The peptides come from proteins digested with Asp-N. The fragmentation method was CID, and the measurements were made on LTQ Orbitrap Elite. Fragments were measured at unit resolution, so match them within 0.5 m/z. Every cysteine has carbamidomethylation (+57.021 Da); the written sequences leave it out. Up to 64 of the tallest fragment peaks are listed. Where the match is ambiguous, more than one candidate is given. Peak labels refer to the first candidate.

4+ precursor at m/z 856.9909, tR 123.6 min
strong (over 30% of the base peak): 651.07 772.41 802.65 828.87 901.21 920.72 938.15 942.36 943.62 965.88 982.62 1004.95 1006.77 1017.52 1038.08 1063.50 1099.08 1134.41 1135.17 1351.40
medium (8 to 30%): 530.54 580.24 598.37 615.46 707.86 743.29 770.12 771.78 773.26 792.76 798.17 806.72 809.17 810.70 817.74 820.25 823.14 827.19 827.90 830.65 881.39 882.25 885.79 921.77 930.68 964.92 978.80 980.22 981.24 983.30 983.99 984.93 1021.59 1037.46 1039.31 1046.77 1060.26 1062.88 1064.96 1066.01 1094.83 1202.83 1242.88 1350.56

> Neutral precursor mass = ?
Applying (m/z − 1.00728) × 4 yields 3423.934 Da.

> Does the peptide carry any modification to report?
No, none to report.

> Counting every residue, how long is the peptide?
Number of residues: 32.

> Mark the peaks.
580.24 b6-H2O or b11++; 598.37 b6; 615.46 b12++; 651.07 b13++; 828.87 b16++ or y15++; 885.79 y16++; 920.72 b18++; 942.36 y17++; 943.62 y8; 981.24 y27+++; 1004.95 y28+++; 1006.77 y18++; 1021.59 b10; 1063.50 y19++; 1099.08 y20++; 1134.41 y21++; 1202.83 y22++; 1350.56 y25++

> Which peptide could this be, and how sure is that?
  DAQVALKPVVHAALEILALEELTGRKEPTVIT - 0.99

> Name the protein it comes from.
Phosphoglucomutase (SPBC32F12.10, O74374), residues 523 to 554.

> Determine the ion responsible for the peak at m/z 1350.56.
The ion y25++ gives the peak at m/z 1350.56; it corresponds to the last 25 residues (PVVHAALEILALEELTGRKEPTVIT), charge 2+.